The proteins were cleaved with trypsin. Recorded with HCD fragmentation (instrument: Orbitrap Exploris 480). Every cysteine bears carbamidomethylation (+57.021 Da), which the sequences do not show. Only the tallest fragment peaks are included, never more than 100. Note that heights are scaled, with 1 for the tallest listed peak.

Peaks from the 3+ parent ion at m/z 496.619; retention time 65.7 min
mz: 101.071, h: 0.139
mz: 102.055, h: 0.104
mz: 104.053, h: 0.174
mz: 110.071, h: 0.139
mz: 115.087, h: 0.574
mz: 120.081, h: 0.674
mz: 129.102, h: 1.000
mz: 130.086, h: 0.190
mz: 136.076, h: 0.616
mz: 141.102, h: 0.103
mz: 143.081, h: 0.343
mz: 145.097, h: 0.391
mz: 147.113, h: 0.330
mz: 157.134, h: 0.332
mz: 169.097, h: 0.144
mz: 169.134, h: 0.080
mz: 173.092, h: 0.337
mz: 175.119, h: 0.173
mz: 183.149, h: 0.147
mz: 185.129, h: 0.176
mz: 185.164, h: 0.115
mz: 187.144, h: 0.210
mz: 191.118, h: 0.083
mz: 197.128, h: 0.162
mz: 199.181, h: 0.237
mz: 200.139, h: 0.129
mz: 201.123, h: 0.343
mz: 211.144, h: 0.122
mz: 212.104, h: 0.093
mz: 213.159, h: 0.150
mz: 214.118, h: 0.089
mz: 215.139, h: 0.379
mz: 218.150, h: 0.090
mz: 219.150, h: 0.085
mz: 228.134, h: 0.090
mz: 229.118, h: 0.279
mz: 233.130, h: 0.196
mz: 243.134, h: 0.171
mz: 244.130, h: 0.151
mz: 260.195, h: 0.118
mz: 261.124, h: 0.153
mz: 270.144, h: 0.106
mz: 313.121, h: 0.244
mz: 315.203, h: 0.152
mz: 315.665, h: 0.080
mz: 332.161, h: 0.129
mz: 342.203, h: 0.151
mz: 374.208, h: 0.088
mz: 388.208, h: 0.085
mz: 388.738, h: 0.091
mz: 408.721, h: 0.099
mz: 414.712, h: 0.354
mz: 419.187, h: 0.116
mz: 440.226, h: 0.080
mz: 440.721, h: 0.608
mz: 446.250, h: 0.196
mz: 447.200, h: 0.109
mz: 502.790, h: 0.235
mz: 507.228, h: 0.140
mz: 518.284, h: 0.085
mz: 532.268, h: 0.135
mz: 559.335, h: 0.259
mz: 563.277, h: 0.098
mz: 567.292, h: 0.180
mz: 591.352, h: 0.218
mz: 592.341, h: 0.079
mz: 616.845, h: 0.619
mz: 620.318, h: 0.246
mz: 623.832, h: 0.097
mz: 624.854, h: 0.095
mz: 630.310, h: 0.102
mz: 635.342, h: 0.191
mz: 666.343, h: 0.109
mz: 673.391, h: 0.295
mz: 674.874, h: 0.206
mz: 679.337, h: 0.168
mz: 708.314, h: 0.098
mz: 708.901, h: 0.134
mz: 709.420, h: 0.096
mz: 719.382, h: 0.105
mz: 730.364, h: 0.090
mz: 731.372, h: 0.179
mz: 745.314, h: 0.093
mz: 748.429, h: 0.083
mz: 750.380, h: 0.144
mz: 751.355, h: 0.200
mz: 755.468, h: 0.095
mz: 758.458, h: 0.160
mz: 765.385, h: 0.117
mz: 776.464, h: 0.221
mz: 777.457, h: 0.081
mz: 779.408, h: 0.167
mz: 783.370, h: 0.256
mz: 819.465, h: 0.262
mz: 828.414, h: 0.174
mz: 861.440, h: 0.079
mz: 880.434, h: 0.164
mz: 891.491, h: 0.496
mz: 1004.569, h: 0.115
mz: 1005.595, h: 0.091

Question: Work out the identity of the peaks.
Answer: 115.087 = a2; 143.081 = b2; 175.119 = y1; 342.203 = internal IDL; 388.738 = y7 2+; 446.250 = y8 2+; 502.790 = y9 2+; 559.335 = y10 2+; 591.352 = y5; 616.845 = y11 2+; 673.391 = y12 2+; 708.901 = y13 2+; 758.458 = y7-H2O; 776.464 = y7; 891.491 = y8; 1004.569 = y9

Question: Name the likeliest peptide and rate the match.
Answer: AAIDLIDGKTTLTR [0.99]

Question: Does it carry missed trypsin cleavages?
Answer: Uncut after K9; total 1.

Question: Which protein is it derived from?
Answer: Putative CtpA-like serine protease (BILFYP9_00692, A0A6N2RPI5, Bacteroides intestinalis), residues 429 to 442 (not unique: other genes encoding it, 4).

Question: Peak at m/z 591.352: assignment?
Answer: What appears at m/z 591.352 is y5, namely the last 5 residues (TTLTR), charge 1+.

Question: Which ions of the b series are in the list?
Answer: b2.